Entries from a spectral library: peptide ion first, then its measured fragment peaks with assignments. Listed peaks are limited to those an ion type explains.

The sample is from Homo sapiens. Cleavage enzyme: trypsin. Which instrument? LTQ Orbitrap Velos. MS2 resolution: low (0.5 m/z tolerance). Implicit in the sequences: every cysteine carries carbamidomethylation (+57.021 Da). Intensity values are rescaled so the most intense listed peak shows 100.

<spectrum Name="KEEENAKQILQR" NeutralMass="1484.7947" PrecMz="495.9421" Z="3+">
<peak_mz>175.1 303.1 393.4 398.2 416.2 529.2 530.4 535.8 550.1 614.8 657.2 679.5 701.3 829.3 830.5</peak_mz>
<rel_int>2 5 4 4 19 21 5 5 8 14 29 100 13 10 5</rel_int>
<label>"y(1)+" "y(2)+" "y(6)++" "y(3)-H2O+" "y(3)+" "y(4)+" "y(4)+ isotope" "b(9)++" "y(9)++" "y(10)++" "y(5)+" "y(11)++" "b(6)+" "b(7)+" "b(7)+ isotope"</label>
</spectrum>
Assignment confidence: 99%